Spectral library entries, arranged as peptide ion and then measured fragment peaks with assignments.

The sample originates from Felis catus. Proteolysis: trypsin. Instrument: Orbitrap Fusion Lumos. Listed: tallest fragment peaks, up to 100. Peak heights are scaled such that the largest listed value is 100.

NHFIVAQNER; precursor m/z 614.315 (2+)
976.517 → 100 (y(8))
829.451 → 66 (y(7))
252.108 → 61 (b(2))
602.370 → 57
235.082 → 47 (b(2)-NH3)
716.366 → 44 (y(6))
399.177 → 28 (b(3))
175.118 → 27 (y(1))
110.071 → 27 (imm H)
617.299 → 25 (y(5))
927.498 → 22
981.527 → 21
219.116 → 18
868.442 → 18
797.406 → 17
376.275 → 16
136.075 → 13
360.194 → 12
726.365 → 12
592.711 → 11
224.113 → 11 (a(2))
247.110 → 11
382.151 → 10 (b(3)-NH3)
321.155 → 10
209.139 → 10
230.170 → 10
588.282 → 9
716.417 → 9
867.440 → 9
725.366 → 8
597.297 → 8
365.145 → 8
505.316 → 7
991.498 → 7
285.134 → 7 (int. HF)
799.451 → 7
207.087 → 7
796.402 → 6
814.415 → 6
980.526 → 6
311.105 → 6
312.177 → 6
381.165 → 6 (b(3)-H2O)
237.134 → 6
863.446 → 6
655.330 → 6
582.321 → 5
332.206 → 5
654.329 → 5
257.139 → 5 (int. HF-CO)
986.501 → 5
248.180 → 5
512.263 → 5 (b(4))
756.332 → 5
959.490 → 5 (y(8)-NH3)
217.072 → 5
546.262 → 5 (y(4))
602.422 → 4
249.158 → 4
755.328 → 4
593.043 → 4
338.181 → 4
155.117 → 4
571.596 → 4
347.133 → 4
277.155 → 4
495.235 → 4 (b(4)-NH3)
512.183 → 4
1090.561 → 4
364.140 → 4
262.085 → 4
592.927 → 4
174.087 → 3
179.092 → 3
301.689 → 3
811.117 → 3
425.151 → 3
415.699 → 3
423.713 → 3
202.081 → 3
200.103 → 3 (int. AQ)
301.131 → 3
811.012 → 3
218.055 → 3
677.363 → 3
493.771 → 3
268.165 → 3
278.149 → 3
158.092 → 3 (y(1)-NH3)
112.087 → 3 (imm R-NH3)
433.747 → 3
476.345 → 3
206.092 → 3
259.176 → 3
262.070 → 3
299.993 → 3
218.311 → 2
110.067 → 2
120.081 → 2 (imm F)
142.551 → 2
ID confidence: 99%

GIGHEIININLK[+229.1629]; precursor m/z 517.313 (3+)
644.371 → 100
376.275 → 43 (y(1))
821.396 → 31
791.438 → 24
489.359 → 21 (y(2))
603.401 → 21 (y(3))
136.075 → 21
120.080 → 16
834.444 → 16 (b(8))
322.689 → 15
601.313 → 15
607.318 → 15 (b(6))
243.108 → 14
215.113 → 14
586.374 → 13 (y(3)-NH3)
230.169 → 13 (cleaved tag)
362.181 → 13
934.479 → 12
345.155 → 12
172.071 → 11
547.231 → 10
720.403 → 10 (b(7))
547.318 → 9
235.118 → 8
600.352 → 8
249.159 → 8
274.118 → 7
476.281 → 6
363.198 → 6
494.234 → 6 (b(5))
169.096 → 6
614.368 → 5
446.253 → 5
141.102 → 5
906.482 → 5
175.118 → 5
317.160 → 5
110.071 → 5 (imm H)
228.133 → 5 (b(3))
820.473 → 4
794.446 → 4
183.148 → 4
200.139 → 4 (a(3))
579.324 → 4 (a(6))
390.176 → 4
346.707 → 4
721.361 → 4
396.223 → 4
459.312 → 4
713.439 → 4
757.372 → 4
723.408 → 4
324.129 → 3 (int. GHE)
375.709 → 3
433.296 → 3
290.165 → 3
437.213 → 3 (int. IGHE)
143.117 → 3 (a(2))
450.179 → 3
523.308 → 3
764.376 → 3
704.334 → 3
217.096 → 3
716.485 → 2 (y(4))
473.328 → 2
198.086 → 2
319.139 → 2
891.497 → 2
508.237 → 2
796.475 → 2
489.319 → 2
343.207 → 2
115.086 → 2
471.311 → 2
801.473 → 2
685.407 → 2
813.502 → 2 (y(5)-NH3)
947.527 → 2 (b(9))
588.354 → 2
550.296 → 2
500.291 → 2
376.302 → 2
211.143 → 2
202.082 → 2
375.206 → 2
382.691 → 2
576.295 → 2
445.255 → 2
365.193 → 2 (b(4))
664.340 → 2
366.157 → 2
409.215 → 2 (b(8)-NH3(2+))
227.102 → 2
466.238 → 2 (a(5))
248.179 → 2
219.112 → 2
554.799 → 2
183.113 → 2
195.087 → 2
626.360 → 2
ID confidence: 99%

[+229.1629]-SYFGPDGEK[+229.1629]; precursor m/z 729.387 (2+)
1300.645 → 100
230.170 → 77 (cleaved tag)
562.338 → 56 (y(3))
896.433 → 45 (b(6))
831.440 → 36 (y(6))
376.275 → 35 (y(1))
480.265 → 33 (b(2))
627.333 → 27 (b(3))
317.202 → 26 (b(1))
978.508 → 22 (y(7))
774.418 → 16 (y(5))
1228.604 → 16
329.238 → 13
720.391 → 13
697.389 → 12
1141.572 → 12 (y(8))
684.353 → 12 (b(4))
599.339 → 11 (a(3))
668.392 → 11
1082.500 → 11 (b(8))
452.270 → 11 (a(2))
1129.575 → 11
289.207 → 9 (a(1))
188.159 → 9
1282.630 → 9
1028.525 → 8
1299.665 → 8
605.381 → 8
175.156 → 7
853.434 → 7
821.387 → 7
301.243 → 7
593.350 → 7
865.461 → 7
640.397 → 6
430.287 → 6
178.240 → 6
447.313 → 5
110.071 → 5
531.333 → 5
674.319 → 5
1302.636 → 5
1100.518 → 5
677.364 → 5 (y(4))
1011.498 → 5
1017.606 → 4
505.318 → 4 (y(2))
724.386 → 4
447.255 → 4
833.490 → 4
924.467 → 4
438.355 → 4
734.427 → 4
534.343 → 3
1034.511 → 3
383.531 → 3
1413.591 → 3
248.181 → 3
511.281 → 3
228.610 → 3
241.022 → 3
196.346 → 3
221.506 → 3
143.369 → 2
160.918 → 2
124.100 → 2
119.086 → 2
121.790 → 2
106.660 → 2
110.648 → 2
114.879 → 2
109.561 → 2
107.387 → 2
ID confidence: 99%

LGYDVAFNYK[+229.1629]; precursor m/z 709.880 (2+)
871.484 → 100 (y(5))
800.447 → 77 (y(4))
653.380 → 71 (y(3))
136.075 → 59 (imm Y)
376.275 → 51 (y(1))
539.338 → 49 (y(2))
230.169 → 37 (cleaved tag)
336.118 → 34 (int. GYD)
449.202 → 30 (b(4))
970.553 → 22 (y(6))
279.097 → 21 (int. YD)
1085.578 → 17 (y(7))
120.080 → 13 (imm F)
575.277 → 11
171.112 → 10 (b(2))
248.180 → 9
404.180 → 9
520.276 → 9
175.118 → 8
221.091 → 8 (int. GY)
407.192 → 8
503.249 → 8
215.102 → 8 (int. DV)
677.896 → 8
286.139 → 8 (int. DVA)
636.352 → 8 (y(3)-NH3)
193.096 → 7 (int. GY-CO)
435.186 → 7 (int. GYDV)
752.447 → 7
110.071 → 6
475.217 → 6
187.107 → 6 (int. DV-CO)
334.174 → 6 (b(3))
478.229 → 6
407.156 → 5
183.112 → 5
728.407 → 5
403.197 → 5
101.070 → 5
664.344 → 4
854.457 → 4 (y(5)-NH3)
506.224 → 4
272.171 → 4
185.128 → 4
385.206 → 4
225.159 → 4
474.234 → 4
783.428 → 4 (y(4)-NH3)
143.118 → 4 (a(2))
601.352 → 4
289.154 → 4
926.498 → 4
431.194 → 4 (b(4)-H2O)
882.450 → 3
422.238 → 3
264.134 → 3
447.311 → 3
219.112 → 3 (int. AF)
754.440 → 3
846.394 → 3
811.482 → 3
530.314 → 3
159.090 → 3
893.822 → 3
301.206 → 3
663.724 → 3
261.159 → 3
386.261 → 3
332.160 → 3
290.144 → 3
191.117 → 3 (int. AF-CO)
911.447 → 3
378.165 → 3 (int. YDV)
157.133 → 3
488.213 → 3
262.118 → 3 (int. FN)
240.134 → 3
318.181 → 3 (int. VAF)
285.716 → 3
343.160 → 3
574.291 → 3
273.212 → 2
186.123 → 2
393.220 → 2
328.184 → 2
661.970 → 2
688.627 → 2
614.365 → 2
550.359 → 2
361.879 → 2
312.634 → 2
286.715 → 2
184.461 → 2
180.775 → 2
121.612 → 2
152.448 → 2
137.469 → 2
125.121 → 2
ID confidence: 99%